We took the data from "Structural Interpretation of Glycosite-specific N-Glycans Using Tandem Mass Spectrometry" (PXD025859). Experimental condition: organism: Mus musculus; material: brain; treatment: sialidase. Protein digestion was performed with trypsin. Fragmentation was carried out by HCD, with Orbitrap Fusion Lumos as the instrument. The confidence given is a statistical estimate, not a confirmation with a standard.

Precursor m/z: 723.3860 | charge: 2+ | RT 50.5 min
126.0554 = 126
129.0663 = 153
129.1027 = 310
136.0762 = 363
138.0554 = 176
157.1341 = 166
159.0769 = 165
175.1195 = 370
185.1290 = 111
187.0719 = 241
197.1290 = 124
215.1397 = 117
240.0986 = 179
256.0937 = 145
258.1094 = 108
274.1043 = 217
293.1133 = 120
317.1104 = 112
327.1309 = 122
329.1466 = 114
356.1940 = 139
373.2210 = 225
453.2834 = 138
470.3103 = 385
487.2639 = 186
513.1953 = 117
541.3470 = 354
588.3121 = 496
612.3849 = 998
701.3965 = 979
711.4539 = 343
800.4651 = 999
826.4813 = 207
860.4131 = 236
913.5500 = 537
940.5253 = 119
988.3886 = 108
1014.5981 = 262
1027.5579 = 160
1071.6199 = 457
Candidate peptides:
1) AN(deam)STGTLVITNPTR 0.98
Modifications: deamidation on N2; Mass error: +3.6 ppm; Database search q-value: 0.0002; Protein's organism: Mus musculus; Precursor neutral mass: 1444.757 Da; Residues whose order the peaks leave open: A1-N2, P12-T13
Annotated peaks: 800.4651: y7, 701.3965: y6, 913.5500: y8, 588.3121: y5, 1071.6199: y10, 175.1195: y1, 1014.5981: y9, 187.0719: b2, 373.2210: y3, 274.1043: b3, 487.2639: y4, 159.0769: a2, 256.0937: b3-H2O, 356.1940: y3-NH3, 197.1290: int. TL-H2O, 215.1397: int. TL